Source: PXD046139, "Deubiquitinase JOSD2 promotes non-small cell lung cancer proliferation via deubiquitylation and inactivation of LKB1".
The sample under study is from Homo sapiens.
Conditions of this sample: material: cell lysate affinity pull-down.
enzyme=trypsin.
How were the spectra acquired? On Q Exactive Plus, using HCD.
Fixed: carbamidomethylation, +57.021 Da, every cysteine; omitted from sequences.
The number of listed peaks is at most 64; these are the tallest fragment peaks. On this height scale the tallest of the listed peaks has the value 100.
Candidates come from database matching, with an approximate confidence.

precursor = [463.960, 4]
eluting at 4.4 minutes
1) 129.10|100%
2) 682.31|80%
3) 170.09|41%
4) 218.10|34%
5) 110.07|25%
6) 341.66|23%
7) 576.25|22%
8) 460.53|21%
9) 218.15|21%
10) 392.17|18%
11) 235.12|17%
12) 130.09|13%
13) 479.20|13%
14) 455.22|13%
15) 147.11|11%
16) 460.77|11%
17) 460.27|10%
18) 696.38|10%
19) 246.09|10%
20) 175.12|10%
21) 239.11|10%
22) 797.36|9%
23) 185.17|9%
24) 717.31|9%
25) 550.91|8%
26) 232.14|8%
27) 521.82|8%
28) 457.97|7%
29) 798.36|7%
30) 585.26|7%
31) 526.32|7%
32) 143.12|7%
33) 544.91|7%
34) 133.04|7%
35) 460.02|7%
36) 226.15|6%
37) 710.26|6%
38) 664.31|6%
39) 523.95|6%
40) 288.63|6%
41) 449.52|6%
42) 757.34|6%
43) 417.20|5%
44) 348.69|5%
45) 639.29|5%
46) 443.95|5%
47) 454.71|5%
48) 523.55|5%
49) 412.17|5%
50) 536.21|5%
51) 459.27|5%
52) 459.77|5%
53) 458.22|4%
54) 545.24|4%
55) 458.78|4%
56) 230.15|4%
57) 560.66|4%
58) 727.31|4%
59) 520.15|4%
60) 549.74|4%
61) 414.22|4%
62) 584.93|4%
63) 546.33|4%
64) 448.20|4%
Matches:
- TTHTGEKPHQCPSCGR (confident)
Mods: only the fixed ones; Chemical formula: C73H117N27O26S2; Monoisotopic mass: 1851.8104 Da; Share of listed intensity explained: 17%; Source protein: Zinc finger protein 689 (ZNF689, Q96CS4); Location: 253-268; Species: Homo sapiens; Neutral mass: 1851.811 Da
Matched peaks: 110.07 imm H, 133.04 imm C(cam), 175.12 y1, 232.14 y2, 288.63 y5(2+), 392.17 y3, 479.20 y4, 549.74 y9(2+), 550.91 y14(3+), 576.25 y5, 639.29 b11(2+), 757.34 y13(2+)